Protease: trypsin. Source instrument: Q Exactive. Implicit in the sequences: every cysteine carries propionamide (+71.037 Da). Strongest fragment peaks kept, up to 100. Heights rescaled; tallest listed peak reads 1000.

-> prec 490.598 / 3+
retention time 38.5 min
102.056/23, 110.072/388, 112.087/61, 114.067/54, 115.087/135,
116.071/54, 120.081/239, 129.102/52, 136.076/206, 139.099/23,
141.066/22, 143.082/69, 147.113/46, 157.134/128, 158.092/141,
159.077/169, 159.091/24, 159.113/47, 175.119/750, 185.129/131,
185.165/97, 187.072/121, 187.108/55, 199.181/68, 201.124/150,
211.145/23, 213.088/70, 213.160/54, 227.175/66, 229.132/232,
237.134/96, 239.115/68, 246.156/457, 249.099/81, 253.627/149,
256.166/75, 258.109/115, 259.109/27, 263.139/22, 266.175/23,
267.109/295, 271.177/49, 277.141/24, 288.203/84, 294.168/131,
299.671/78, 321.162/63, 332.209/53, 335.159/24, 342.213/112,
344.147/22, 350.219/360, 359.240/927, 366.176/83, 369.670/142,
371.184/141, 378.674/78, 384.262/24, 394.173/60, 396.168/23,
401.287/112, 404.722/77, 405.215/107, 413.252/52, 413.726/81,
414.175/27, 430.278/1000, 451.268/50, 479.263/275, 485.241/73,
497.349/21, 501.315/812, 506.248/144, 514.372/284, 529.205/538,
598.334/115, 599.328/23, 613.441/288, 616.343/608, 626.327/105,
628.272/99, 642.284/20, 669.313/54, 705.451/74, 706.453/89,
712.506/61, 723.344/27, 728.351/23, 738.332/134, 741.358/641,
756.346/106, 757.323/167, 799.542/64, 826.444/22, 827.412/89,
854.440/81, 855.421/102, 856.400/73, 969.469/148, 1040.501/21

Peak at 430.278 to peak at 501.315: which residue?
The spacing comes out at 71.037. That corresponds to alanine (A), residue mass 71.037.

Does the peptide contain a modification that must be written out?
No, none.

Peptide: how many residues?
13 amino acid residues.

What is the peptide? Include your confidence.
1. LVHEFDLDAALAR - confident

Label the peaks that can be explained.
175.119 y1, 246.156 y2, 359.240 y3, 430.278 y4, 501.315 y5, 616.343 y6, 213.160 b2, 350.219 b3, 479.263 b4, 626.327 b5, 741.358 b6, 371.184 b6++, 854.440 b7, 969.469 b8, 485.241 b8++, 1040.501 b9, 158.092 y1-NH3, 229.132 y2-NH3, 342.213 y3-NH3, 413.252 y4-NH3, 598.334 y6-H2O, 299.671 y6-H2O++, 826.444 y8-H2O, 413.726 y8-H2O++, 332.209 b3-H2O, 723.344 b6-H2O, 185.165 a2, 451.268 a4, 115.087 internal AA-CO, 143.082 internal AA, 157.134 internal AL-CO, 159.077 internal DA-CO, 185.129 internal AL, 187.072 internal DA, 237.134 internal VH, 239.115 internal HE-CO, 249.099 internal HE-H2O, 256.166 internal AAL, 258.109 internal DAA, 267.109 internal HE, 344.147 internal DLD, 366.176 internal VHE, 396.168 internal HEF-H2O, 414.175 internal HEF, 529.205 internal HEFD, 102.056 Imm-E, 110.072 Imm-H, 112.087 Imm-R-NH3, 120.081 Imm-F
Apparently also in the isolation window: RHPDYSVVLLLR [z=3] - 288.203 y2, 294.168 b2, 401.287 y3, 506.248 b4, 514.372 y4, 613.441 y5, 669.313 b5, 712.506 y6, 756.346 b6, 799.542 y7